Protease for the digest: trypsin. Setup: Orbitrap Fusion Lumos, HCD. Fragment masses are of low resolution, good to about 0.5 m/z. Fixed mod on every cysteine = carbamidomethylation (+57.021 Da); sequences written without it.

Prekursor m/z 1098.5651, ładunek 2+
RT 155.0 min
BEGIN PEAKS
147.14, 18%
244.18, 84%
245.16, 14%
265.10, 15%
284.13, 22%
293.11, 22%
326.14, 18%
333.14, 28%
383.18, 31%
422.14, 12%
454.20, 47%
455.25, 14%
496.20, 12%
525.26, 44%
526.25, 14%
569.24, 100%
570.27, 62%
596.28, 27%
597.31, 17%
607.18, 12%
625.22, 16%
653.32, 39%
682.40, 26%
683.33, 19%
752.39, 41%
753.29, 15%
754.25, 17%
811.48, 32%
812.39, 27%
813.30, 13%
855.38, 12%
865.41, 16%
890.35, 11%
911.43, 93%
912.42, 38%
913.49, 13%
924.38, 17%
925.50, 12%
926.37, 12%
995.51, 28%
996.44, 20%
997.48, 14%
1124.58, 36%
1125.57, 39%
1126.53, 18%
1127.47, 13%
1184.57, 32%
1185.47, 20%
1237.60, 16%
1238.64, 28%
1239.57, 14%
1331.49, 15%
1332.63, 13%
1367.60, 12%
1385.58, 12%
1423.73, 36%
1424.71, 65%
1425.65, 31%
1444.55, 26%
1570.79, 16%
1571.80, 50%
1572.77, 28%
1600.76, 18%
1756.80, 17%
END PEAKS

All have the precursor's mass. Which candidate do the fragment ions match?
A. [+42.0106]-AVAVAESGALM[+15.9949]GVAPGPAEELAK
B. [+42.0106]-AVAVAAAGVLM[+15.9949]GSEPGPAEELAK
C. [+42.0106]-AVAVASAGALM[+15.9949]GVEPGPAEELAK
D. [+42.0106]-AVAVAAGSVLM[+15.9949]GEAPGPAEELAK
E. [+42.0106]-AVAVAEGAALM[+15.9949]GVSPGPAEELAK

B = [+42.0106]-AVAVAAAGVLM[+15.9949]GSEPGPAEELAK. A count of matched b and y ions gives 6 for A, 15 for B, 6 for C, 6 for D and 5 for E.

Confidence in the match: 0.99
Peak assignments: 147.14 = y1 | 284.13 = b3 | 383.18 = b4 | 454.20 = b5 | 455.25 = b5 M+1 | 525.26 = b6 | 526.25 = b6 M+1 | 596.28 = b7 | 653.32 = b8 | 752.39 = b9 | 753.29 = b9 M+1 | 865.41 = b10 | 911.43 = y9 | 912.42 = y9 M+1 | 1127.47 = y11 | 1184.57 = y12 | 1185.47 = y12 M+1 | 1331.49 = y13 | 1332.63 = y13 M+1 | 1444.55 = y14 | 1600.76 = y16